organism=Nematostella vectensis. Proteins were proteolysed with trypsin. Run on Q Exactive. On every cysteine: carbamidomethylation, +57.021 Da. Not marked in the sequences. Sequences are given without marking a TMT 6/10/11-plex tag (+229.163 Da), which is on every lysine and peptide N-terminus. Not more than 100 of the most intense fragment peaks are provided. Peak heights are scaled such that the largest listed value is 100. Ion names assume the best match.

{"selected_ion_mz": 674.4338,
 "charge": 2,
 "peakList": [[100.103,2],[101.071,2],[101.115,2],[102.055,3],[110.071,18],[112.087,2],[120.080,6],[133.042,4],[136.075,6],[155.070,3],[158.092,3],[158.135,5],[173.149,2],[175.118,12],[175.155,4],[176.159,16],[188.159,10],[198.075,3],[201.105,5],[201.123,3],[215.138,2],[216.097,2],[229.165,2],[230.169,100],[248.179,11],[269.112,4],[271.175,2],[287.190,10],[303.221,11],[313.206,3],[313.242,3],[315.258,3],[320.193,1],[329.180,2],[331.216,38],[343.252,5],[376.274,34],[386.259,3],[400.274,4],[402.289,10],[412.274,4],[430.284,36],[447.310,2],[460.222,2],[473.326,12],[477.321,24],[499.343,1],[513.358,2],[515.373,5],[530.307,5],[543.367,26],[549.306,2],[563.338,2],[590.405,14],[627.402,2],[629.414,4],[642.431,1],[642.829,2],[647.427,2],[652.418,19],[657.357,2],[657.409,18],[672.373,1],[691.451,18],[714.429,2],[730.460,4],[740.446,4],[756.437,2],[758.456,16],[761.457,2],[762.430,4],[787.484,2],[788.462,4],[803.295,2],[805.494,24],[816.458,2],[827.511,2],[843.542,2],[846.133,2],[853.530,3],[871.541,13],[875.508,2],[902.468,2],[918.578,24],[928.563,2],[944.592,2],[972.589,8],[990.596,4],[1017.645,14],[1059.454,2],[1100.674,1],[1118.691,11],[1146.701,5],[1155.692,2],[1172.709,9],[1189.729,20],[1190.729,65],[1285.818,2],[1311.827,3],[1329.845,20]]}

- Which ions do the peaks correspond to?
  215.138 (internal TL), 216.097 (internal NT), 230.169 (intact tag), 303.221 (a1), 329.180 (internal LNT), 331.216 (b1), 376.274 (y1), 402.289 (a2), 412.274 (b2-H2O), 430.284 (b2), 477.321 (y2), 515.373 (a3), 543.367 (b3), 590.405 (y3), 629.414 (a4), 657.409 (b4), 691.451 (y4), 730.460 (a5), 740.446 (b5-H2O), 758.456 (b5), 787.484 (y5-H2O), 788.462 (y5-NH3), 805.494 (y5), 843.542 (a6), 853.530 (b6-H2O), 871.541 (b6), 918.578 (y6), 944.592 (a7), 972.589 (b7), 1017.645 (y7)

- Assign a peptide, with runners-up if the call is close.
  TVLNTLTK, 0.99